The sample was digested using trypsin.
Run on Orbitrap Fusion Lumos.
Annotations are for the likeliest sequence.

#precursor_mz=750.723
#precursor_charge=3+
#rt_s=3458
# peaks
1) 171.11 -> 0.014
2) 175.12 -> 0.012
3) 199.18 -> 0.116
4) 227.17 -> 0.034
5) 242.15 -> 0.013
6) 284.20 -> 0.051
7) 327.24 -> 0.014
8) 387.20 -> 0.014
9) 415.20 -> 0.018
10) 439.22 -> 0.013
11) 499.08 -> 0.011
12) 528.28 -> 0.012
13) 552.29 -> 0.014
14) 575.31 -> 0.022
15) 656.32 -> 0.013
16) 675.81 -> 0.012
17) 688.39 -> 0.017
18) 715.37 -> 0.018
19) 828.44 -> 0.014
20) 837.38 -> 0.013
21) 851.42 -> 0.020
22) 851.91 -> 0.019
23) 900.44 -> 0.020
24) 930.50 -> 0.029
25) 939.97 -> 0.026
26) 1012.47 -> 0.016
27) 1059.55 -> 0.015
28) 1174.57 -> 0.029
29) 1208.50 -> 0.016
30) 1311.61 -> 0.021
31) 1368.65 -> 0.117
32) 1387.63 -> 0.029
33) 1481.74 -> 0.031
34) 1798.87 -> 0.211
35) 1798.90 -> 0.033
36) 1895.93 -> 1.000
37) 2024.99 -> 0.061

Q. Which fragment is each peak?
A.
IG internal 171.11
y1 175.12
a2 199.18
b2 227.17
QL internal 242.15
b3 284.20
PPGY internal 415.20
PPGYI internal 528.28
y5 575.31
y12²⁺ 656.32
y6 688.39
y16²⁺ 851.42
y9 930.50
y10 1059.55
y11 1174.57
y12 1311.61
y13 1368.65
y14 1481.74
y17 1798.87
y18 1895.93

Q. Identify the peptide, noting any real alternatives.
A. LIGAPPGYIGHDEGGQLTEAVR [confident]

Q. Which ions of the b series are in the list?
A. b2 and b3.

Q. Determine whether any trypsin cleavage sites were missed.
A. It has none.